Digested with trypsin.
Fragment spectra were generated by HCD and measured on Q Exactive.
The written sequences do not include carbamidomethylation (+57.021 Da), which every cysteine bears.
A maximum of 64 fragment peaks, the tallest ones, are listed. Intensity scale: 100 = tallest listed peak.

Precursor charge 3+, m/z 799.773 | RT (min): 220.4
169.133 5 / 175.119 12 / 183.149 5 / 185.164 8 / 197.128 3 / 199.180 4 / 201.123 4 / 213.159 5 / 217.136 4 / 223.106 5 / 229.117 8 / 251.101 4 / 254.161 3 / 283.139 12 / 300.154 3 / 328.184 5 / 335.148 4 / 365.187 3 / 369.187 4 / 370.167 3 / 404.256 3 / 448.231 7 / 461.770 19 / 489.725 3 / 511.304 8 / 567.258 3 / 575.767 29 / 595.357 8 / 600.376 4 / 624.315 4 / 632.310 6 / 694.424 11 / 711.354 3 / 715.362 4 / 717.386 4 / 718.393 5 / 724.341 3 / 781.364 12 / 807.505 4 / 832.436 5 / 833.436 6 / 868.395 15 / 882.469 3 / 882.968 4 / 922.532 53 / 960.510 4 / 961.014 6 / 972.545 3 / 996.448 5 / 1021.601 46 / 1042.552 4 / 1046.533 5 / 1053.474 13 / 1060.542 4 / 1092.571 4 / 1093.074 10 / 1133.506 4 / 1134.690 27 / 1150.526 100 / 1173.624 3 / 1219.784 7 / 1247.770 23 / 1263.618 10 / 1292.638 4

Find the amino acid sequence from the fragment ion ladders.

Precursor at m/z 799.773 and 3+, hence neutral mass 2396.297 Da.

y ladder, read from the C-terminal end, beginning with water plus a proton (19.018):
y1 175.119: +156.101 = R
y2 335.148: +160.029 = C(+57.02)
y3 448.231: +113.083 = L/I
y5 724.341: +276.110 = maybe E + F; order not shown
y6 781.364: +57.023 = G
y7 868.395: +87.031 = S
y8 996.448: +128.053 = Q
y9 1053.474: +57.026 = G
y10 1150.526: +97.052 = P
y11 1263.618: +113.092 = L/I
Intact peptide (MH+) less the final y ion: 1133.69 = unidentified residues

Reading from the N-terminal end, the b series starts at a proton (1.007):
b2 254.161: +253.154 = maybe P + R; order not shown
b3 369.187: +115.026 = D
b5 595.357: +226.170 = perhaps L/I + L/I
b6 694.424: +99.067 = V
b7 807.505: +113.081 = L/I
b8 922.532: +115.027 = D
b9 1021.601: +99.069 = V
b10 1134.690: +113.089 = L/I
b11 1247.770: +113.080 = L/I

That gives {253.154}D{226.170}VLDVLLPGQSG{276.110}LCR; these steps do not settle the rest. Any L could be I.

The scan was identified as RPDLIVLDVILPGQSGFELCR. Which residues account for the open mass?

253.154: RP, 253.154 by calculation
226.170: LI, 226.168 by calculation
276.110: FE, 276.111 by calculation
The peptide's calculated mass is 2396.289 Da.

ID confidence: near certain, 99%
Peak identities:
1150.526  y10
922.532  b8
1021.601  b9
575.767  y10++
1134.690  b10
1247.770  b11
461.770  b8++
868.395  y7
1053.474  y9
781.364  y6
175.119  y1
283.139  internal-PGQ
694.424  b6
1263.618  y11
511.304  b9++
185.164  internal-IV-CO
595.357  b5
229.117  internal-DL
448.231  y3
632.310  y11++
328.184  internal-VLD
213.159  internal-IV
996.448  y8
335.148  y2
369.187  b3
1133.506  y10-NH3
201.123  internal-DL-CO
807.505  b7
254.161  b2
404.256  b7++
567.258  y10-NH3++
489.725  y8-H2O++
724.341  y5